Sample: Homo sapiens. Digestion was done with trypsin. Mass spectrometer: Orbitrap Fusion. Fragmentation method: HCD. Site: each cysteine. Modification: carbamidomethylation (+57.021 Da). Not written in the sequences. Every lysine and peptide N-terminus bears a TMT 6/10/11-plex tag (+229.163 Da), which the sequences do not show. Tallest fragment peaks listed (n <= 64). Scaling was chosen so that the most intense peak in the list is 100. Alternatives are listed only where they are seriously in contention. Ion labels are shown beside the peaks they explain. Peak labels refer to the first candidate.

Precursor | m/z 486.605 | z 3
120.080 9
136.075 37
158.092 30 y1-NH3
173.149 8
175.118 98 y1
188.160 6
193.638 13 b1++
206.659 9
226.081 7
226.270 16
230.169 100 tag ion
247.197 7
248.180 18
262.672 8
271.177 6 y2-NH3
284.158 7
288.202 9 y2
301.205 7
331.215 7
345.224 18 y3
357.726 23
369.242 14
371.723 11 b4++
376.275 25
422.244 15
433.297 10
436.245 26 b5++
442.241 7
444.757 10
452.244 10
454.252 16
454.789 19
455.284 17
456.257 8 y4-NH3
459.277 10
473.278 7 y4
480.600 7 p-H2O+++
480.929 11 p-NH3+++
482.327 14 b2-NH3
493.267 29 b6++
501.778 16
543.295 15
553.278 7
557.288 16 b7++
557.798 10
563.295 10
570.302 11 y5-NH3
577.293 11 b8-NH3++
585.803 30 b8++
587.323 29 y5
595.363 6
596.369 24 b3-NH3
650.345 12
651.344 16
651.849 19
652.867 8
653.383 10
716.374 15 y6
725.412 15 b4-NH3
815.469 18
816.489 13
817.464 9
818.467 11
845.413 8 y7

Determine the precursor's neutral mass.
The m/z less the proton mass (1.00728), all multiplied by 3, is 1456.793 Da.

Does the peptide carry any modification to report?
No, none to report.

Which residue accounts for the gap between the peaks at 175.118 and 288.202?
The gap equals 113.084 and corresponds to leucine or isoleucine (L/I), which has a residue mass of 113.084.

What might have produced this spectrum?
RLNEENQGLR
Estimated confidence: 99%
Alternative assignments: none close

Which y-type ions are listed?
y1, y2, y3, y4, y5, y6 and y7.

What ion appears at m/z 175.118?
m/z 175.118 is assigned as y1, that is, the last residue (R), charge 1+.

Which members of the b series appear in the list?
b1, b4, b5, b6, b7 and b8.